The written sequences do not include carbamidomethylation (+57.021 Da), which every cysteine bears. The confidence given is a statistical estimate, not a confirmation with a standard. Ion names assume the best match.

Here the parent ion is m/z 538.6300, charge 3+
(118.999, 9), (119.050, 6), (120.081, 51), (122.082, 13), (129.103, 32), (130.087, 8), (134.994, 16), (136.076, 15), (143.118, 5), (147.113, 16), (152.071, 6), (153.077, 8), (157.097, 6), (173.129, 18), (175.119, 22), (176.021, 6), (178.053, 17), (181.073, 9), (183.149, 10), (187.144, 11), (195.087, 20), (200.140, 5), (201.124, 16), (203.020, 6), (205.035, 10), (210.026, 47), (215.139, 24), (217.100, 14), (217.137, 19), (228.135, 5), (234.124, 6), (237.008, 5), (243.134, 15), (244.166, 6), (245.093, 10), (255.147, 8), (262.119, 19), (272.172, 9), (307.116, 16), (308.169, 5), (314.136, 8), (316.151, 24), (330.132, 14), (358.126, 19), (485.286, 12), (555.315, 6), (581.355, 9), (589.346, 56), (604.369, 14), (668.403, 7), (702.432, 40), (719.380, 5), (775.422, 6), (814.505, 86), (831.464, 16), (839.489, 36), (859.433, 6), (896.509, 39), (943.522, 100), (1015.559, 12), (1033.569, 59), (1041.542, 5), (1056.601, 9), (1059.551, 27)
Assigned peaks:
  175.119 y_1
  215.139 a_2
  243.134 b_2
  581.355 y_5
  775.422 y_7
  943.522 y_9
  1056.601 y_10
Leading candidate: LESLDIPAGHHVAVR [90%]
Modified residues: none
Elemental formula: C71H116N22O21
Calculated monoisotopic mass: 1612.8685 Da
Precursor error: -0.2 ppm
Explained intensity: 16%
Protein: Plasma membrane-associated coenzyme Q6 reductase PGA3 (PGA3, Q12746)
Location: 98-112
Organism: Saccharomyces cerevisiae
Neutral mass: 1612.868 Da
Order taken from the database: L1-E2, S3-D5, P7-A8, G9-H10, H11-V14

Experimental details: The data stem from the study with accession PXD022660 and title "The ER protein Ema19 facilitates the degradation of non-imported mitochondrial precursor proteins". Organisms in this study: Chlamydomonas reinhardtii and Saccharomyces cerevisiae. The study asks how the ER membrane protein Ema19 affects the fate of mitochondrial precursor proteins that fail to be imported in yeast. Yeast grown in full glucose medium, glass-bead lysis, GFP-Trap pull-down, on-bead trypsin digest, C18 stage tips; 30 cm C18 column, 90 min gradient, Q Exactive HF, data-dependent top15 HCD. The sample: material: cell lysate; medium: full medium with 2% glucose; extract: GFP-Trap co-immunoprecipitation, on-bead tryptic digest. The peptides come from proteins digested with trypsin. The instrument was Q Exactive HF. Note that fragments of known charge are reported as if singly charged.